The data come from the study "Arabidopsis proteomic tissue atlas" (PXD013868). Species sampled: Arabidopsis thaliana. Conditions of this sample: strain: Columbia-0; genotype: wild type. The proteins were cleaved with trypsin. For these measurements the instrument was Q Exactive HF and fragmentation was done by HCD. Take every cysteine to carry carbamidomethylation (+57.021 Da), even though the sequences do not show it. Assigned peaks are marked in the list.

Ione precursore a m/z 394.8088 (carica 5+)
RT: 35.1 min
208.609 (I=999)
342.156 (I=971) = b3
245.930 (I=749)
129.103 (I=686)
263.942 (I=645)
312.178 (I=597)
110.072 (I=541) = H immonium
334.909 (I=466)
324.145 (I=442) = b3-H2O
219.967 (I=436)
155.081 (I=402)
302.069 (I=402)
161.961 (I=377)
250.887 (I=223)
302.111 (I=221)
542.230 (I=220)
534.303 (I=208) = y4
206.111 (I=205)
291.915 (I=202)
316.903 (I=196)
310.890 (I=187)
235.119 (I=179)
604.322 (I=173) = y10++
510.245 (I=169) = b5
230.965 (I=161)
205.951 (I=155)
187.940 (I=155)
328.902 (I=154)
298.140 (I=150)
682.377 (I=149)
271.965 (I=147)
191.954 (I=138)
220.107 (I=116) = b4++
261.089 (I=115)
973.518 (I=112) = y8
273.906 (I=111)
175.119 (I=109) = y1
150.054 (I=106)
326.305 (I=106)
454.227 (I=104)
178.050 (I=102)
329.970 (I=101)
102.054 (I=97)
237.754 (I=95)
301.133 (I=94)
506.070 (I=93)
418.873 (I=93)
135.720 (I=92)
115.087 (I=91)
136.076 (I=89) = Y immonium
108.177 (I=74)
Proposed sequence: HFGPAPGVPHSHSKPYVR
Posterior probability: 0.90
Lower-ranked matches: none
Molecular formula: C91H132N28O22
Calculated monoisotopic mass: 1969.0071 Da
Intensity explained: 23%
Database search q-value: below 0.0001
Residues whose order the peaks leave open: H1-G3, P6-V8, P9-H10, S11-K14, P15-V17